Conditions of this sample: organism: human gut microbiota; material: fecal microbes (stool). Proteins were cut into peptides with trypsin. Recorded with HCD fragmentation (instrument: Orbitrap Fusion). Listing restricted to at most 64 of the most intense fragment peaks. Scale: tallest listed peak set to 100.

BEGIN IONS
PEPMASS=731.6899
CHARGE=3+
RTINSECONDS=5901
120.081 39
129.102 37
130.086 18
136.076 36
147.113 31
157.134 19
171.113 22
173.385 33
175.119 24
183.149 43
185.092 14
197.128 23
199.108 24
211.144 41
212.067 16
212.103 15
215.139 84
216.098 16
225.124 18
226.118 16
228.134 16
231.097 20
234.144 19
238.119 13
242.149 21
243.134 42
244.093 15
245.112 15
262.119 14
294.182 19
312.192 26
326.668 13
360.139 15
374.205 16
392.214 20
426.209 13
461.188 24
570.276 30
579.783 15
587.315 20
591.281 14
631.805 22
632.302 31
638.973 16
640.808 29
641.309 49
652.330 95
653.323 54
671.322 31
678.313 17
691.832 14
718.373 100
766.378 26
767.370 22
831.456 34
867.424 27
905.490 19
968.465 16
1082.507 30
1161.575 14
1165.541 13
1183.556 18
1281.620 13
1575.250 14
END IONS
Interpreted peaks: 147.113 -> y1 +K, 234.144 -> y2 +S, 392.214 -> y4 +GT, 652.330 -> y6 +PY, 326.668 -> y6++, 766.378 -> y7 +N, 867.424 -> y8 +T, 968.465 -> y9 +T, 1082.507 -> y11 +GG, 1183.556 -> y12 +T, 640.808 -> y13++ +P, 243.134 -> b2 +EL, 129.102 -> y1-H2O, 130.086 -> y1-NH3, 374.205 -> y4-H2O, 1165.541 -> y12-H2O, 631.805 -> y13-H2O++, 225.124 -> b2-H2O, 215.139 -> a2, 312.192 -> a3, 216.098 -> internal-TGG, 360.139 -> internal-TEE, 461.188 -> internal-TEET, 570.276 -> internal-PITEE, 671.322 -> internal-PITEET, 136.076 -> imm(Y), 632.302 -> y13-H2O++ iso1
Rank 1: ELPITEETPTGGTTNPYGTSK
Match probability: 99%
PTMs: none; Molecular formula: C94H149N23O37; Calculated monoisotopic mass: 2192.0485 Da; Error: -0.3 ppm; Explained intensity: 47%; Precursor neutral mass: 2192.048 Da; Residues whose order the peaks leave open: E1-L2, P3-T8, P16-Y17, G18-T19